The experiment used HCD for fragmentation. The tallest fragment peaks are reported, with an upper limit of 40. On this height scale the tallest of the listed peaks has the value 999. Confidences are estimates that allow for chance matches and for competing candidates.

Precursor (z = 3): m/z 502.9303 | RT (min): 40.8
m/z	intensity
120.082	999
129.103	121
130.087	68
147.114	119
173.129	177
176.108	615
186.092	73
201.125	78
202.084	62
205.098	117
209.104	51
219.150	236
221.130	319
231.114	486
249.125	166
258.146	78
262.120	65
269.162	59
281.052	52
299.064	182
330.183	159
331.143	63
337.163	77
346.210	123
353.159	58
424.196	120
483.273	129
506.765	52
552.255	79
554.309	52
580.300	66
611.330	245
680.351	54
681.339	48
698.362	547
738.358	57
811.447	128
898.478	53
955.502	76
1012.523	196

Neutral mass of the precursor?
It comes to 1505.769 Da, via (m/z − 1.00728) × 3.

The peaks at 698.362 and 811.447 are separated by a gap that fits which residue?
That is a gap of 113.085, so it matches leucine or isoleucine (L/I) (residue mass 113.084).

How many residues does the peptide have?
It has 15 residues.

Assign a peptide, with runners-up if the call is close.
FTVFGGSLSGAHAQK - secure

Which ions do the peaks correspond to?
imm. F (120.082), y7 (698.362), b2-18 (231.114), a2 (221.130), y6 (611.330), y11 (1012.523), internal TV-28 (173.129), b2 (249.125), b3-18 (330.183), y4 (483.273), y8 (811.447), y3 (346.210), y1-18 (129.103), y1 (147.114), internal FG (205.098), y2-17 (258.146), internal TV (201.125), internal HAQ (337.163), y10 (955.502), y1-17 (130.087), y12^2 (580.300), internal FGG (262.120), internal GGS (202.084), internal SGAH (353.159), y9 (898.478), y11^2 (506.765), y5 (554.309), internal AH (209.104), y7-17 (681.339)

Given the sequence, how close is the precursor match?
The calculated m/z equals 502.9282; accordingly, the error equals +4.2 ppm.

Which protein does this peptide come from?
Propionyl-CoA carboxylase beta chain, mitochondrial (PCCB, P05166), residues 126 to 140.

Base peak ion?
Identity of m/z 120.082: imm. F - the immonium ion of phenylalanine.